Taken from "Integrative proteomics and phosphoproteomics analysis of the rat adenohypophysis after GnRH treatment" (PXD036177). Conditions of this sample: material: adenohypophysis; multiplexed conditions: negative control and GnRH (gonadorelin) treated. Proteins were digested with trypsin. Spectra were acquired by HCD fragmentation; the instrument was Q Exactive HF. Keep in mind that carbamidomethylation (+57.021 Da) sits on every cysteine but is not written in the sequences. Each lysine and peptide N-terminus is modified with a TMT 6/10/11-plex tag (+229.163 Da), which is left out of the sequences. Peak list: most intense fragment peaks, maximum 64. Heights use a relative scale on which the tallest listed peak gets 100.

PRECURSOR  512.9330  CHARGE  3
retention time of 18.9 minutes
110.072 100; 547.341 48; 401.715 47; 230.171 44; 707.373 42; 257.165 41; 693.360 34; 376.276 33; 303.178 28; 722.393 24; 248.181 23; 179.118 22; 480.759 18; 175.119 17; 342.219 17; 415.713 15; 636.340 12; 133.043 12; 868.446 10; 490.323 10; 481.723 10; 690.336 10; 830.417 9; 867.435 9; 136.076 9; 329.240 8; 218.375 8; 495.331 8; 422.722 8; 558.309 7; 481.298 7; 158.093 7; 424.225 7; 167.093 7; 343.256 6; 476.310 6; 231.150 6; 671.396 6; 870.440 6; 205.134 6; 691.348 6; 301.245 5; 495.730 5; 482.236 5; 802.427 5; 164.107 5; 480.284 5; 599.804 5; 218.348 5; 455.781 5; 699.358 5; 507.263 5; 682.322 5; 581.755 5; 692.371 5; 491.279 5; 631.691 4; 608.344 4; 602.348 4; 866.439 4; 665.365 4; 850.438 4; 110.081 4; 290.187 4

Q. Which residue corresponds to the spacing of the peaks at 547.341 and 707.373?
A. The interval measures 160.032 and matches cysteine (C) with carbamidomethylation, residue mass 160.031.

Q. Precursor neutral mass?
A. The value is 1535.777 Da, the product of (m/z − 1.00728) and 3.

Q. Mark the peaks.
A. {"376.276": "y1 +K", "490.323": "y2 +N", "547.341": "y3 +G", "707.373": "y4 +C", "422.722": "y5²⁺ +H", "329.240": "b1 +V", "476.310": "b2 +F", "636.340": "b3 +C", "693.360": "b4 +G", "830.417": "b5 +H", "415.713": "b5²⁺", "495.730": "b6²⁺ +C", "301.245": "a1", "608.344": "a3", "665.365": "a4", "802.427": "a5", "507.263": "precursor-NH3³⁺", "110.072": "imm. H", "133.043": "imm. C(cam)", "230.171": "tag ion"}

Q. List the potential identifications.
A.
#1 VFCGHCGNK | very high, 99%